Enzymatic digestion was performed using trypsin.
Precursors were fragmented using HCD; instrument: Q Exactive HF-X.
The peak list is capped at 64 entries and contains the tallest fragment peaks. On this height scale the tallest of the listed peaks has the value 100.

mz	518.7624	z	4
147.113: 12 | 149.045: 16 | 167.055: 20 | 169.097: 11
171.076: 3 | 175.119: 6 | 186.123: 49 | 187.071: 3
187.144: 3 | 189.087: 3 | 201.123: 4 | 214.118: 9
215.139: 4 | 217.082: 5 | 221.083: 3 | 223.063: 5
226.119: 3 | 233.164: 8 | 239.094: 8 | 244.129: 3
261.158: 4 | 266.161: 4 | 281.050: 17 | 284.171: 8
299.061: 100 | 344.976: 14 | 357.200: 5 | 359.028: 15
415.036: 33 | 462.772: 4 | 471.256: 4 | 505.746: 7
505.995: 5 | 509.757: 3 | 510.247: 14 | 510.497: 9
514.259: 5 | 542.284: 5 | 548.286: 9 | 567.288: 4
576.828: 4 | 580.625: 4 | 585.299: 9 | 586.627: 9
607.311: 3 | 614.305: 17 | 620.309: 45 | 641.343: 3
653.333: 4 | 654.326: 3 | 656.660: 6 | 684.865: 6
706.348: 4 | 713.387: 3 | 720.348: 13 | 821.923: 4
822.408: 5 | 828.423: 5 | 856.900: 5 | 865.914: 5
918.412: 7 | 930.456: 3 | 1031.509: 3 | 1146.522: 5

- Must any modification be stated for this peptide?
  Modifications to report: none.

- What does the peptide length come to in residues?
  Peptide length = 18 residues.

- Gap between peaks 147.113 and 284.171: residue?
  The gap is 137.058, which matches histidine (H), residue mass 137.059.

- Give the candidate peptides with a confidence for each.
    NVTDSLRESEIDKATEHK [99%]

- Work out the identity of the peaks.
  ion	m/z
y1	147.113
a2	186.123
b2	214.118
y2-H2O	266.161
y2	284.171
y6++	357.200
y8++	471.256
y4	514.259
y14+++	548.286
y5-H2O	567.288
y5	585.299
y15+++	586.627
y16+++	620.309
y17+++	653.333
y6	713.387
y14++	821.923
y7	828.423

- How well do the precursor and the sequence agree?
  From the calculated m/z, 518.7618, an error of +1.1 ppm follows.

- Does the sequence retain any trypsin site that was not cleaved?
  The count is 2, after R7 and K13.

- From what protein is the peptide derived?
  Oxysterol-binding protein-related protein 11 (OSBPL11, Q9BXB4), residues 680 to 697.